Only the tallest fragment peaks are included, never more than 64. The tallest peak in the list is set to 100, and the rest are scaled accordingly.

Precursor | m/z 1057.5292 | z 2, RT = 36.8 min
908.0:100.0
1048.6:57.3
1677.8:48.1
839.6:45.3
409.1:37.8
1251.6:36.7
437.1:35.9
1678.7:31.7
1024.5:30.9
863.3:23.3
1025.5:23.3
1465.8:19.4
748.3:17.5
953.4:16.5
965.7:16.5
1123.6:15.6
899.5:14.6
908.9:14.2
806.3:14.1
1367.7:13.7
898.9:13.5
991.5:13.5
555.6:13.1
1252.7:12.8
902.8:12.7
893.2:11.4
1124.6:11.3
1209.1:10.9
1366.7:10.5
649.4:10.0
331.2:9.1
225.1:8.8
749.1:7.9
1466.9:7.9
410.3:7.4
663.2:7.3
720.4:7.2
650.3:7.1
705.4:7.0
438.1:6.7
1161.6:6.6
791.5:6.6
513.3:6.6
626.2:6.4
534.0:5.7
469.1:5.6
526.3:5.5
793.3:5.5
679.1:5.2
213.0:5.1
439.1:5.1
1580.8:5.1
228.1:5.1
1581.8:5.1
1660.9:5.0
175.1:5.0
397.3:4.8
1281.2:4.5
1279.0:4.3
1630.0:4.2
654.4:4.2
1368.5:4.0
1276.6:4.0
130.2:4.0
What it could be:
- LADHPDVDKVAFTGSTEVGR: very high, 99%
Modifications: none; Precursor mass error: -0.1 ppm; Intensity explained: 77%; Bonds covered: 14 of 19; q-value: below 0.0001; Precursor neutral mass: 2113.044 Da; Order taken from the database: L1-A2, G14-E17, V18-G19
Peak assignments:
908.0:100.0 y17++
1048.6:57.3 parent-H2O++
1677.8:48.1 y16
839.6:45.3 y16++
409.1:37.8 a4
1251.6:36.7 y12
437.1:35.9 b4
1678.7:31.7 y16 isotope
1024.5:30.9 y10
863.3:23.3 b8
1025.5:23.3 y10 isotope
1465.8:19.4 y14
748.3:17.5 b7
953.4:16.5 y9
965.7:16.5 y18++
1123.6:15.6 y11
899.5:14.6 ?
908.9:14.2 ?
806.3:14.1 y8
1367.7:13.7 ?
898.9:13.5 y17-H2O++
991.5:13.5 b9
555.6:13.1 ?
1252.7:12.8 y12 isotope
902.8:12.7 ?
893.2:11.4 ?
1124.6:11.3 y11 isotope
1209.1:10.9 ?
1366.7:10.5 y13
649.4:10.0 b6
331.2:9.1 y3
225.1:8.8 ?
749.1:7.9 b7 isotope
1466.9:7.9 y14 isotope
410.3:7.4 ?
663.2:7.3 ?
720.4:7.2 a7
650.3:7.1 ?
705.4:7.0 y7
438.1:6.7 b4 isotope
1161.6:6.6 b11
791.5:6.6 ?
513.3:6.6 ?
626.2:6.4 y12++
534.0:5.7 ?
469.1:5.6 ?
526.3:5.5 ?
793.3:5.5 ?
679.1:5.2 ?
213.0:5.1 ?
439.1:5.1 ?
1580.8:5.1 y15
228.1:5.1 ?
1581.8:5.1 y15 isotope
1660.9:5.0 ?
175.1:5.0 y1
397.3:4.8 ?
1281.2:4.5 ?
1279.0:4.3 ?
1630.0:4.2 ?
654.4:4.2 ?
1368.5:4.0 ?
1276.6:4.0 ?
130.2:4.0 ?

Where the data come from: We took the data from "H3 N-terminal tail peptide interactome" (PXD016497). The sample originates from Xenopus laevis. The proteins underwent trypsin digestion. Acquisition details: instrument Orbitrap Fusion, fragmentation HCD. Fragment tolerance: 0.5 m/z.